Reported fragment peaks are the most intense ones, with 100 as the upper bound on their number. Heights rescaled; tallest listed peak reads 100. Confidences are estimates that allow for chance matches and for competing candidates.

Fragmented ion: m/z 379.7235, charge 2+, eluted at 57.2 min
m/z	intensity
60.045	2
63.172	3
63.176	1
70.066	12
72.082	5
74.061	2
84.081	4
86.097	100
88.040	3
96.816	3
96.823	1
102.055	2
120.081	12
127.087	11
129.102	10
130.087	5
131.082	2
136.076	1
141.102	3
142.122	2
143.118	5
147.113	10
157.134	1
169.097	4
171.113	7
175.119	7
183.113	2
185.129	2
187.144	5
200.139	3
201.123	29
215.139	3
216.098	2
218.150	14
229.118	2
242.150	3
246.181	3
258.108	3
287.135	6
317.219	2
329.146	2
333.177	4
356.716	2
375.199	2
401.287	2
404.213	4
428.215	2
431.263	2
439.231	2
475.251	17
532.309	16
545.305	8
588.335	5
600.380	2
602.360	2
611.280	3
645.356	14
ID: LGIAADAK
ID confidence: confident, 99%
Formula: C33H59N9O11; Explained intensity: 64%; Cleavages seen: 7 of 7; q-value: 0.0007; Measured neutral mass: 757.432 Da
Peak labels:
* 86.097 = imm. L/I
* 201.123 = y2-17
* 475.251 = y5
* 645.356 = y7
* 218.150 = y2
* 129.102 = y1-18
* 147.113 = y1
* 171.113 = b2
* 143.118 = a2
* 588.335 = y6
* 130.087 = y1-17
* 404.213 = y4
* 333.177 = y3
* 84.081 = imm. K-17
* 88.040 = imm. D
* 258.108 = internal AAD
* 242.150 = internal GIA
* 200.139 = y2-18
* 185.129 = internal IA
* 329.146 = internal AADA
* 157.134 = internal IA-28

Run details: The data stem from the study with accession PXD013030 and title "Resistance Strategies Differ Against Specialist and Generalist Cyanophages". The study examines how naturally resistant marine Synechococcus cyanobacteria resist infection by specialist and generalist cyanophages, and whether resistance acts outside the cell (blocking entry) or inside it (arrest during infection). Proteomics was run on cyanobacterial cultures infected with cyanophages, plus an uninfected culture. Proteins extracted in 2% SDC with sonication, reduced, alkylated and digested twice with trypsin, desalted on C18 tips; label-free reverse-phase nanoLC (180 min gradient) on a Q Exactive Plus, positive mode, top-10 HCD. Recorded for this sample: organism: Synechococcus; treatment: uninfected. Peptides were generated by digestion with trypsin. MS/MS fragmentation: HCD.